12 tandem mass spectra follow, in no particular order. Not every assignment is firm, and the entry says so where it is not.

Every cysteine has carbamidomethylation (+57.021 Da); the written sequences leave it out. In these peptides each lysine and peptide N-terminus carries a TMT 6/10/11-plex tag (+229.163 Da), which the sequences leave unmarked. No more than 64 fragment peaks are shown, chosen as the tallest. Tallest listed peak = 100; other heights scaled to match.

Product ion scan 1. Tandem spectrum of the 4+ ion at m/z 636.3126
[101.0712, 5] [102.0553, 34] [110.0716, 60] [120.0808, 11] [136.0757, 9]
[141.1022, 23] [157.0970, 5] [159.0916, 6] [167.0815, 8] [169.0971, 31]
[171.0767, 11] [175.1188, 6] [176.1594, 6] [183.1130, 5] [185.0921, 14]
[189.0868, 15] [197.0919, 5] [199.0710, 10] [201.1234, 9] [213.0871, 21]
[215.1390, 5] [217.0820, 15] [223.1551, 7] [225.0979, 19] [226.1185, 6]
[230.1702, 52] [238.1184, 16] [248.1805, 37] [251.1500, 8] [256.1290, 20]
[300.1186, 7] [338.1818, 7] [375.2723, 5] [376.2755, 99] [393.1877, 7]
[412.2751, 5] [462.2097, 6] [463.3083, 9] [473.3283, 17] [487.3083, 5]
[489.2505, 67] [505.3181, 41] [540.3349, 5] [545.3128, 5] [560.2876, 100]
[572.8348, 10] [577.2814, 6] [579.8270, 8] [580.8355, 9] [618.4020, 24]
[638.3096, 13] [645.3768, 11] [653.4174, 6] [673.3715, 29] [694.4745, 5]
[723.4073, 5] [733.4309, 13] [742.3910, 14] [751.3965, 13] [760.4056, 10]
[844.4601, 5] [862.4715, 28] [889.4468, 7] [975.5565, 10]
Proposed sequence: GSDALSETSS[+79.9663]VSHIEDLEK
Estimated confidence: doubtful
Also possible: GSDALSETS[+79.9663]SVSHIEDLEK (doubtful); GSDALSETSSVS[+79.9663]HIEDLEK (doubtful); GSDALSET[+79.9663]SSVSHIEDLEK (doubtful)
Same sequence; the site is what is uncertain.
Peak identities under the best match:
ion	m/z
E immonium	102.0553
H immonium	110.0716
int. TS-H2O	171.0767
int. LS-H2O	183.1130
int. TS	189.0868
int. SE-H2O	199.0710
int. LS	201.1234
int. SE	217.0820
int. HI-CO	223.1551
int. SH	225.0979
cleaved tag	230.1702
int. HI	251.1500
int. SHI	338.1818
y1	376.2755
y2-H2O	487.3083
b3	489.2505
y2	505.3181
b4	560.2876
y3	618.4020
a5	645.3768
b5	673.3715
y4	733.4309
b6-H2O	742.3910
b6	760.4056
y5-H2O	844.4601
y5	862.4715
b7	889.4468
y6	975.5565

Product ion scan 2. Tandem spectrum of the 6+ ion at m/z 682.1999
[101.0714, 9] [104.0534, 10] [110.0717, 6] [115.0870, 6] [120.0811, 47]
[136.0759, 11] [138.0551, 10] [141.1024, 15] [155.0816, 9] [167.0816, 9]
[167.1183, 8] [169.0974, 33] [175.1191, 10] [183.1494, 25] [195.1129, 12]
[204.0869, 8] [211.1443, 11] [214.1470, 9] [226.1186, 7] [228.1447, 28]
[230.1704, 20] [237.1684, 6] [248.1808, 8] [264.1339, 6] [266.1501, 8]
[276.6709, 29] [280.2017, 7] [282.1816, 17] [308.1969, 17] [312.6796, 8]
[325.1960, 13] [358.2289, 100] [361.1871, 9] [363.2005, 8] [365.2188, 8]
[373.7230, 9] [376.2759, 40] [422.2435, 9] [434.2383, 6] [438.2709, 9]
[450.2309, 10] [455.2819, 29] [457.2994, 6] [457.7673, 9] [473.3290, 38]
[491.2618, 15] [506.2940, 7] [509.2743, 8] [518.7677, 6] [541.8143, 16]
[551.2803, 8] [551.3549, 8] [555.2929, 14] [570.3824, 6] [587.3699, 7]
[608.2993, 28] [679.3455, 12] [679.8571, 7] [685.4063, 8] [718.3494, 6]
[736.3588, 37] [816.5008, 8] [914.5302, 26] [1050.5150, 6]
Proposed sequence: no reliable match

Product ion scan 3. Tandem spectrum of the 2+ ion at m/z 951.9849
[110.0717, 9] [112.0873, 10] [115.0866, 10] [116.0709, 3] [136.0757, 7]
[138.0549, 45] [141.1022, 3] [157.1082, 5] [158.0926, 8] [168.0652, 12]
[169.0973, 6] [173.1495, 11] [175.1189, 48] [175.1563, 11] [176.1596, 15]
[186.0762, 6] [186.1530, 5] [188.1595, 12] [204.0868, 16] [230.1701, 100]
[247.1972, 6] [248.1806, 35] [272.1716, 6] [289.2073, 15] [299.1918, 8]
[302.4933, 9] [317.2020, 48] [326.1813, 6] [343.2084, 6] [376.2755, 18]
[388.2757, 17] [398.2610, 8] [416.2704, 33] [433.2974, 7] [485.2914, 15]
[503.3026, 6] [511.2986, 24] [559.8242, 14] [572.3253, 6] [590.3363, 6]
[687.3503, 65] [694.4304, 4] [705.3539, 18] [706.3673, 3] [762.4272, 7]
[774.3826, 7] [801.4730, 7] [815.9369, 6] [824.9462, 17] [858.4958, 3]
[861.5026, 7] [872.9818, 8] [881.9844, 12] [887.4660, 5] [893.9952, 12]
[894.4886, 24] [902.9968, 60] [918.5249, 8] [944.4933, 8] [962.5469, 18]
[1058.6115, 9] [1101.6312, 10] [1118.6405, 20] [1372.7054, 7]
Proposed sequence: SVSS[+79.9663]DSLGPPRPAPAR
Estimated confidence: leaning
Also possible: SVS[+79.9663]SDSLGPPRPAPAR (doubtful); SVSSDS[+79.9663]LGPPRPAPAR (doubtful)
Same sequence; the site is what is uncertain.
Peak identities under the best match:
ion	m/z
R-NH3 immonium	112.0873
int. PA-CO	141.1022
y1-H2O	157.1082
y1-NH3	158.0926
int. PA	169.0973
y1	175.1189
cleaved tag	230.1701
a1	289.2073
b1	317.2020
y3-NH3	326.1813
y3	343.2084
a2	388.2757
b2-H2O	398.2610
b2	416.2704
b3-H2O	485.2914
b3	503.3026
y5	511.2986
y11++	559.8242
b4-H3PO4	572.3253
int. PRPAPA	590.3363
b5-H3PO4	687.3503
b6-H3PO4	774.3826
b15-H3PO4++	815.9369
y8	861.5026
b7-H3PO4	887.4660
parent-H3PO4++	902.9968
y9	918.5249
b8-H3PO4	944.4933
y11	1118.6405

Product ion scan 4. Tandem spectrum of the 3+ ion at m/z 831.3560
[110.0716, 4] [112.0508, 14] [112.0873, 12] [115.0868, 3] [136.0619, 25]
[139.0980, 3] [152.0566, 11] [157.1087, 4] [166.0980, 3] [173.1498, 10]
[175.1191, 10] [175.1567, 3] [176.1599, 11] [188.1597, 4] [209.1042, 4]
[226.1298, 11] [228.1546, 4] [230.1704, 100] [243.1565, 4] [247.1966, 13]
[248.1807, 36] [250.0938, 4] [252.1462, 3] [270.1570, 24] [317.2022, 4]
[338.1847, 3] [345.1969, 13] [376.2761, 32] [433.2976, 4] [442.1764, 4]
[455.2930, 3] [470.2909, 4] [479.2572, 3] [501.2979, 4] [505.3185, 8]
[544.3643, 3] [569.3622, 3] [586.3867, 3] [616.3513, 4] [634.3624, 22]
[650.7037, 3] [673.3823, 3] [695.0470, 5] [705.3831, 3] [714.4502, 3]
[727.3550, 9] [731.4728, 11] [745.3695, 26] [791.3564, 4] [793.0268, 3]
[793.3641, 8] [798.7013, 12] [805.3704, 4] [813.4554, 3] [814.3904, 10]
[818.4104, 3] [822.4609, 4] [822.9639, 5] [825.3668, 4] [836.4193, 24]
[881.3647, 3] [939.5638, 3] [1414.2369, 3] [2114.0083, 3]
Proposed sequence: DREDS[+79.9663]PERCSDSDEEK
Estimated confidence: leaning
Also possible: DREDSPERCS[+79.9663]DSDEEK (doubtful)
Same sequence; the site is what is uncertain.
Peak identities under the best match:
ion	m/z
R-NH3 immonium	112.0873
cleaved tag	230.1704
a1	317.2022
b1	345.1969
y1	376.2761
b2	501.2979
y2	505.3185
y3-H2O	616.3513
y3	634.3624
b4-H2O	727.3550
b4	745.3695
parent-H3PO4+++	798.7013
b5-H3PO4	814.3904
y5-H2O	818.4104
y5	836.4193

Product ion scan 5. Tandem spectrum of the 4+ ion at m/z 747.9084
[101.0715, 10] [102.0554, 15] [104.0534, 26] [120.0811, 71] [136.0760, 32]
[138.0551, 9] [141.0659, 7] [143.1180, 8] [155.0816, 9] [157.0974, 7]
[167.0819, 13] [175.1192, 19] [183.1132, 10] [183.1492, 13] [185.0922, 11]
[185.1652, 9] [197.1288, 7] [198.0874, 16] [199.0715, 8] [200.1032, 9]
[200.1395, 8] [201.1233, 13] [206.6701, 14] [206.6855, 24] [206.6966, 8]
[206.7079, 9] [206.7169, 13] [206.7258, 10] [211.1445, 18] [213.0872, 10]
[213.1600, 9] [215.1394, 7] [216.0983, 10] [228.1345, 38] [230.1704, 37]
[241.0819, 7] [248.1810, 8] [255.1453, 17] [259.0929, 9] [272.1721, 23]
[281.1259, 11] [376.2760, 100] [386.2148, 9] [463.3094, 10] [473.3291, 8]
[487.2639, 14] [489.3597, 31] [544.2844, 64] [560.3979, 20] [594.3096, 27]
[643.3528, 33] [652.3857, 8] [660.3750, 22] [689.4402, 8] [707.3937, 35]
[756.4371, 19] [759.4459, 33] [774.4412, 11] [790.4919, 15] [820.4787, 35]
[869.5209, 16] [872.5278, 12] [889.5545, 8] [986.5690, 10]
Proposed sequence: unknown

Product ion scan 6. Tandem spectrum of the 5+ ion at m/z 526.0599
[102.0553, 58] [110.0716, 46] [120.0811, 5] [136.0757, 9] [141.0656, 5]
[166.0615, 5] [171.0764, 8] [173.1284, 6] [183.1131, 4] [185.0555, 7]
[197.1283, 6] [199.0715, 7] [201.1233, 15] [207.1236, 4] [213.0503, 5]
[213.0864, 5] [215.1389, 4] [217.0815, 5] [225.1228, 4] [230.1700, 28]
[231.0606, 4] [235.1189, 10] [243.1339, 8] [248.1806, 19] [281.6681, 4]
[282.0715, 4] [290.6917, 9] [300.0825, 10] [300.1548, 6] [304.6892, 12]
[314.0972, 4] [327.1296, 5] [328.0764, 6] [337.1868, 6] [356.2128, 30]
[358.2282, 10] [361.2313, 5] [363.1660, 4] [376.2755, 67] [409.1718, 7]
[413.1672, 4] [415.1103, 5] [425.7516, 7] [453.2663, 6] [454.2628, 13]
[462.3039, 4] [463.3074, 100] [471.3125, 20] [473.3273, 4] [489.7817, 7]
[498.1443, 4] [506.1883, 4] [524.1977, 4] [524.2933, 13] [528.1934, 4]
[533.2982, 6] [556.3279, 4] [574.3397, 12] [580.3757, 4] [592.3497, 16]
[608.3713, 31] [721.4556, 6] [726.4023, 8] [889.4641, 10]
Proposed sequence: no peptide assigned

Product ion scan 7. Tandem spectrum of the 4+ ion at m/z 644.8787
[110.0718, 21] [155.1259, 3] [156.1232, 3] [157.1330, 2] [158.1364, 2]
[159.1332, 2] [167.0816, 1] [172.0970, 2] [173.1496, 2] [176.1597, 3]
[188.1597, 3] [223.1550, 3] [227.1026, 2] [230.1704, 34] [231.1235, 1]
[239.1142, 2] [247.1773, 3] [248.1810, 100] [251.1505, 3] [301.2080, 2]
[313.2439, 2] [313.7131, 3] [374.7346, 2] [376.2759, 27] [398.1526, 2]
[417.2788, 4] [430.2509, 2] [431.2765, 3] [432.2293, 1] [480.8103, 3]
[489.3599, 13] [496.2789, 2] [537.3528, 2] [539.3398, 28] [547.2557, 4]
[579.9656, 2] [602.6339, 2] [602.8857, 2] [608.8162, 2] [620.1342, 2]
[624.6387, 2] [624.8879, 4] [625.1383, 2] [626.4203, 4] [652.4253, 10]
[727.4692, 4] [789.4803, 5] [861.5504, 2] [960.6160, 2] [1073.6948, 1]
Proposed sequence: unidentified

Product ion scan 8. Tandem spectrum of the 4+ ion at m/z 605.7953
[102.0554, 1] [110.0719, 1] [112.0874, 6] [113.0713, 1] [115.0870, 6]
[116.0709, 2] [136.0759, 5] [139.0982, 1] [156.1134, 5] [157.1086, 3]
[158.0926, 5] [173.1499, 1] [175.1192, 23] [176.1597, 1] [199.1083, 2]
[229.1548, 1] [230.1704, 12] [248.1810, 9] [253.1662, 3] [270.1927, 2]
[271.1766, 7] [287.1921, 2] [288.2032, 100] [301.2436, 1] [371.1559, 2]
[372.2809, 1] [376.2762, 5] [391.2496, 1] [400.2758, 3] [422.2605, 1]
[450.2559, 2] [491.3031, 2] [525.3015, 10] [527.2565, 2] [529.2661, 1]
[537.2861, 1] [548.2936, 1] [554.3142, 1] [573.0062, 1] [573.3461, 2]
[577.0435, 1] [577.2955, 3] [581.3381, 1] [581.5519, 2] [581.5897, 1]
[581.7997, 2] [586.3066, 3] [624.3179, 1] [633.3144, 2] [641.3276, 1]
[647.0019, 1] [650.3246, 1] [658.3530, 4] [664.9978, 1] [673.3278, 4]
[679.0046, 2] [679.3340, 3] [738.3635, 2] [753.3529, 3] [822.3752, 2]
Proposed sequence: GYSSNYRRS[+79.9663]PERPTGDLR
Estimated confidence: fairly confident
Peak identities:
ion	m/z
E immonium	102.0554
R-NH3 immonium	112.0874
Y immonium	136.0759
y1-H2O	157.1086
y1-NH3	158.0926
y1	175.1192
int. PT	199.1083
cleaved tag	230.1704
y2-H2O	270.1927
y2-NH3	271.1766
b1	287.1921
y2	288.2032
int. PTGD	371.1559
a2	422.2605
b2	450.2559
b7++	529.2661
b3	537.2861
b4	624.3179
y6-NH3	641.3276
y6	658.3530
b5	738.3635

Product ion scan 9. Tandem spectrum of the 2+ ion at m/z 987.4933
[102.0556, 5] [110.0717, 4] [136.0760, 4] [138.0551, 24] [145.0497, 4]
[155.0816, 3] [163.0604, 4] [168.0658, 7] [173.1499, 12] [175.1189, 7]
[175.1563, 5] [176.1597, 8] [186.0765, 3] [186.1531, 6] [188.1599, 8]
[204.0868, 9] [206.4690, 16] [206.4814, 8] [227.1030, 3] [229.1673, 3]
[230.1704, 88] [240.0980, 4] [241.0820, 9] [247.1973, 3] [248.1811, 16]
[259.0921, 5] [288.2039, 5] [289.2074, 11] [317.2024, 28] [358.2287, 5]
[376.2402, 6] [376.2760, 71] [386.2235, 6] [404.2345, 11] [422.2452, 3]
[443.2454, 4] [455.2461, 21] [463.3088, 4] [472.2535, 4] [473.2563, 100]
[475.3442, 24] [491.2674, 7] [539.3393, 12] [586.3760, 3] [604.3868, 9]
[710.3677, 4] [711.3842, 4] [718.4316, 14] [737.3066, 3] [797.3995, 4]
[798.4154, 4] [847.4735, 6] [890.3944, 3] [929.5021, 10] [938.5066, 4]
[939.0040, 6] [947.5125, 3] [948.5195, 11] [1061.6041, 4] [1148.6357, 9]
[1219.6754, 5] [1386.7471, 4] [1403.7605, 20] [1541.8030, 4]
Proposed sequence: SSS[+79.9663]PSASLTENEVK
Estimated confidence: fairly confident
Also possible: SSSPS[+79.9663]ASLTENEVK (doubtful)
Same sequence; the site is what is uncertain.
Peak identities under the best match:
ion	m/z
E immonium	102.0556
cleaved tag	230.1704
a1	289.2074
b1	317.2024
a2	376.2402
y1	376.2760
b2-H2O	386.2235
b2	404.2345
b3-H3PO4	473.2563
y2	475.3442
y3-H2O	586.3760
y3	604.3868
y4	718.4316
b5-H2O	737.3066
y5	847.4735
parent-H3PO4++	938.5066
parent-H3PO4++ isotope	939.0040
y6	948.5195
y7	1061.6041
y8	1148.6357
y9	1219.6754
y11	1403.7605

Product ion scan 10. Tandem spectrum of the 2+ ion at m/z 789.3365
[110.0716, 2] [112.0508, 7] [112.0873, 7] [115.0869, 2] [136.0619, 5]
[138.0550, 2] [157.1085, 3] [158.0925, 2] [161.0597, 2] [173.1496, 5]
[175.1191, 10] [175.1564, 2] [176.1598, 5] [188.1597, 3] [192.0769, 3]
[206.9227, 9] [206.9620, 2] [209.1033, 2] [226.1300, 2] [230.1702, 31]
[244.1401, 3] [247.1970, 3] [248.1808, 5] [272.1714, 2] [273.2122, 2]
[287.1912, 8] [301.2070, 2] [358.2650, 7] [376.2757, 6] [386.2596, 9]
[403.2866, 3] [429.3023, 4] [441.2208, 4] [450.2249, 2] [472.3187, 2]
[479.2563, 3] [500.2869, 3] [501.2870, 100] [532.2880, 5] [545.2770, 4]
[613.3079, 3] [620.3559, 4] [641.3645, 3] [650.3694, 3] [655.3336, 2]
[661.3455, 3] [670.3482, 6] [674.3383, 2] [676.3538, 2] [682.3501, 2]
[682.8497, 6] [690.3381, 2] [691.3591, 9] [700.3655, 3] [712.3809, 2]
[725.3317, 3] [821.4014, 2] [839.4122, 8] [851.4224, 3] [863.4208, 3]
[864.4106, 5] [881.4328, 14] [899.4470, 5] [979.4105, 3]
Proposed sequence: GVDPNS[+79.9663]RNSS[+79.9663]R
Estimated confidence: tentative
Also possible: GVDPNSRNS[+79.9663]S[+79.9663]R (tentative); GVDPNS[+79.9663]RNS[+79.9663]SR (doubtful)
Same sequence; the site is what is uncertain.
Peak identities under the best match:
ion	m/z
R-NH3 immonium	112.0873
y1-H2O	157.1085
y1-NH3	158.0925
y1	175.1191
cleaved tag	230.1702
y2-H3PO4	244.1401
b1	287.1912
a2	358.2650
b2	386.2596
b3	501.2870
b5	712.3809
y8-H3PO4	979.4105

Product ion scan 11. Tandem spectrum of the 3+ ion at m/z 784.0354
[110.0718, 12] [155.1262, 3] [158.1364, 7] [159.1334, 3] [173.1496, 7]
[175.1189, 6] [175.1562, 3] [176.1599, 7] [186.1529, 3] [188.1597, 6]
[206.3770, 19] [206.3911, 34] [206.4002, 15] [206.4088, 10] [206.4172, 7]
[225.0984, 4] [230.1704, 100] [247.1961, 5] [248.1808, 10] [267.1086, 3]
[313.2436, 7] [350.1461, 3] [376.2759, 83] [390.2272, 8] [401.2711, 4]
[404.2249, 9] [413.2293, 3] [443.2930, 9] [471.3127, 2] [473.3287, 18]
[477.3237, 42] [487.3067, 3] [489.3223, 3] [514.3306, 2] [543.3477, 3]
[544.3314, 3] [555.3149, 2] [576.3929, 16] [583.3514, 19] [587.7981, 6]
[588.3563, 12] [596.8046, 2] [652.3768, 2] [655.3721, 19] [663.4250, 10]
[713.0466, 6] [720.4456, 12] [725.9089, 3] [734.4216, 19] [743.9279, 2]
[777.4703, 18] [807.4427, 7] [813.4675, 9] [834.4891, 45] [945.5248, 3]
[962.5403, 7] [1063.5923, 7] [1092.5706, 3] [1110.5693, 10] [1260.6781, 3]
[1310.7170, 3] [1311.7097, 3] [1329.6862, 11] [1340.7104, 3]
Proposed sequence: GRAS[+79.9663]SHS[+79.9663]SQTQGGGSVTK
Estimated confidence: doubtful
Also possible: GRAS[+79.9663]SHSS[+79.9663]QTQGGGSVTK (doubtful); GRASS[+79.9663]HS[+79.9663]SQTQGGGSVTK (doubtful); GRASS[+79.9663]HSS[+79.9663]QTQGGGSVTK (doubtful)
Same sequence; the site is what is uncertain.
Peak identities under the best match:
ion	m/z
H immonium	110.0718
int. SH	225.0984
cleaved tag	230.1704
y1	376.2759
b6-H3PO4++	404.2249
b2	443.2930
y2	477.3237
b3	514.3306
y3	576.3929
b4-H3PO4	583.3514
y4	663.4250
y5	720.4456
y6	777.4703
b6-H3PO4	807.4427
y7	834.4891
y8-NH3	945.5248
y8	962.5403
y9	1063.5923
y11-H2O	1260.6781

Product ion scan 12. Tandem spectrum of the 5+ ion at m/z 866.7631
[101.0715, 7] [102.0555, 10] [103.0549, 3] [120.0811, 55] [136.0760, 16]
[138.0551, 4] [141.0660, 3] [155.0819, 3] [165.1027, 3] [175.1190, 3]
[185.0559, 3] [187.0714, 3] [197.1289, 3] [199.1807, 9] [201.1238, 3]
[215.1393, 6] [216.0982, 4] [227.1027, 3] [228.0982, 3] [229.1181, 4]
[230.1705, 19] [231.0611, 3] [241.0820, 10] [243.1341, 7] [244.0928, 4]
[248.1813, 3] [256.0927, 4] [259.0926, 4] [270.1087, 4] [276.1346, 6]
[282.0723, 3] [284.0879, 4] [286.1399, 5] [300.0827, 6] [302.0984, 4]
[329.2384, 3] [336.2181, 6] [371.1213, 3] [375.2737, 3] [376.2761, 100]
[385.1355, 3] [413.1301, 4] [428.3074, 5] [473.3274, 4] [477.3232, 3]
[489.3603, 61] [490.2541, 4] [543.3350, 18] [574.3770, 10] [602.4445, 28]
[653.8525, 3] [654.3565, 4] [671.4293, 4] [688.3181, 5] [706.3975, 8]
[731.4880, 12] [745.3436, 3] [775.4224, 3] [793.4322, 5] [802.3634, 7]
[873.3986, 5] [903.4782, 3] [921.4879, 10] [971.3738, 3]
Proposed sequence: no confident match

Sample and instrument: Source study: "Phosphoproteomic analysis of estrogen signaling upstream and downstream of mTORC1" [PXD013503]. The sample was taken from Homo sapiens. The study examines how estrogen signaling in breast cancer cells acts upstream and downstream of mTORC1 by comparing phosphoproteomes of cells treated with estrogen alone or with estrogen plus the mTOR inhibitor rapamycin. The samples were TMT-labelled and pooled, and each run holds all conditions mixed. Note that the instrument was Q Exactive.